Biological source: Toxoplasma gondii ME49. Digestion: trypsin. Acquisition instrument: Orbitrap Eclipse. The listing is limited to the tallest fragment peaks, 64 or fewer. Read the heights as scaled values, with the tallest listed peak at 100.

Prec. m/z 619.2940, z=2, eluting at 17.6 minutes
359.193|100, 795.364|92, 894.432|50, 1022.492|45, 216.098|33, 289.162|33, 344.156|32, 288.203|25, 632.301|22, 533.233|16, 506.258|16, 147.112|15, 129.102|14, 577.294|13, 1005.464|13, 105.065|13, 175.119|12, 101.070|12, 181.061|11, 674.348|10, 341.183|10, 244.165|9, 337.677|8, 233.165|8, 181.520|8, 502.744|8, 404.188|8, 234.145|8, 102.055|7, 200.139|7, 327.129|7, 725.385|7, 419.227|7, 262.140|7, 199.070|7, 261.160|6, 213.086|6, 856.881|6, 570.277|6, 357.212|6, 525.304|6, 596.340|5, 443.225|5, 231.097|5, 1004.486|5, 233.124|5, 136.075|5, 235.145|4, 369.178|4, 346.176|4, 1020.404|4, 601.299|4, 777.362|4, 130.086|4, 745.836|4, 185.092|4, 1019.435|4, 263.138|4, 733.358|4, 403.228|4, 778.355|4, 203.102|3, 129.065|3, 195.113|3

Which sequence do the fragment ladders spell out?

The precursor m/z of 619.2940 at charge 2+ translates to a neutral mass of 1236.573 Da.

With water plus a proton (19.018) as the starting point, the y ladder from the C-terminus reads:
y1 175.119: +156.101 = R
y2 289.162: +114.043 = N
y3 404.188: +115.026 = D
y4 533.233: +129.045 = E
y5 632.301: +99.068 = V
y6 795.364: +163.063 = Y
y7 894.432: +99.068 = V
y8 1022.492: +128.060 = Q
Spacing between the final y ion and MH+: 215.09 = a gap that fits N + T, or Q + S (order open)

b series from the N-terminal end, starting value H+ (1.007):
b2 216.098: +215.091 = a gap that fits N + T, or Q + S (order open)
b3 344.156: +128.058 = Q
b4 443.225: +99.069 = V

Together the steps give {215.091}QVYVEDNR, with each open stretch written as its mass.

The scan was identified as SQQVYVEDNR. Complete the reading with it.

SQ accounts for the 215.091 gap (calc. 215.091).
The whole peptide comes to 1236.573 Da, against 1236.573 measured.

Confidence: 99%
Fragment annotation:
175.12	y(1)
289.16	y(2)
404.19	y(3)
533.23	y(4)
632.30	y(5)
795.36	y(6)
894.43	y(7)
1022.49	y(8)
216.10	b(2)
344.16	b(3)
443.23	b(4)
1004.49	y(8)-H2O
1005.46	y(8)-NH3
502.74	y(8)-H2O^2+
199.07	b(2)-NH3
327.13	b(3)-NH3
235.15	internal-VY-CO
263.14	internal-VY
101.07	immonium Q
102.06	immonium E
136.08	immonium Y